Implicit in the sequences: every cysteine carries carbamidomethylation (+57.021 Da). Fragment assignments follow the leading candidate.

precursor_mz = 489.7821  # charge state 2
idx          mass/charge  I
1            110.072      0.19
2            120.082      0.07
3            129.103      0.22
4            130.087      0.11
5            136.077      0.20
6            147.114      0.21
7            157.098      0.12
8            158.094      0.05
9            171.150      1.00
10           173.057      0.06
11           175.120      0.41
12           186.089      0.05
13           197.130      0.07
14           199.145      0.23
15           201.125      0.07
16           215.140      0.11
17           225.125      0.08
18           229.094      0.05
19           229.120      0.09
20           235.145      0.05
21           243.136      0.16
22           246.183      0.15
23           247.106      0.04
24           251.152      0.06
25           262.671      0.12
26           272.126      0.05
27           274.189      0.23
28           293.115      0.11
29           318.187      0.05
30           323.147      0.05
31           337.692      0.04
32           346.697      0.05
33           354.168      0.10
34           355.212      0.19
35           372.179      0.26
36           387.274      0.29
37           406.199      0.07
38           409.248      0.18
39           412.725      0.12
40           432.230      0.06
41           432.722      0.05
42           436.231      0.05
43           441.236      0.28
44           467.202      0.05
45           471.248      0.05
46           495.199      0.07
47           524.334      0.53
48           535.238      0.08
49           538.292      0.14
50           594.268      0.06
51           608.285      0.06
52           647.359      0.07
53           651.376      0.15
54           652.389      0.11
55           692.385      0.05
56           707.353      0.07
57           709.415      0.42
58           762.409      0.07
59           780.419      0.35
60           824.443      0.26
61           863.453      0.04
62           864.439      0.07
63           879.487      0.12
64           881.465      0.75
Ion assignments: 147.114 y1, 246.183 y2, 409.248 y3, 538.292 y4, 651.376 y5, 780.419 y6, 879.487 y7, 199.145 b2, 129.103 y1-18, 130.087 y1-17, 762.409 y6-18, 171.150 a2, 354.168 internal EIE-18, 372.179 internal EIE, 406.199 internal IEY, 471.248 internal VEIE, 136.077 imm Y
Assignment: VVEIEYVK, 0.99
PTMs: none; Monoisotopic mass: 977.5433 Da; Intensity explained: 37%; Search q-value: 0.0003; Measured neutral mass: 977.550 Da; Residues whose order the peaks leave open: none

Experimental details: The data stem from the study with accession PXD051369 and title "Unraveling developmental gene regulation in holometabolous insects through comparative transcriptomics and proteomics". The material is from Bombyx mori. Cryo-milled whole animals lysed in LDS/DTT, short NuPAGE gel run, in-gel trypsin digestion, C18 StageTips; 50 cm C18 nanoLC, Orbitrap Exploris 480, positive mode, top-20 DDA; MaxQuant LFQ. Recorded for this sample: material: whole animal; time: egg, freshly laid (white); stage: egg. Proteolytic enzyme: trypsin. Fragment spectra were generated by HCD and measured on Orbitrap Exploris 480.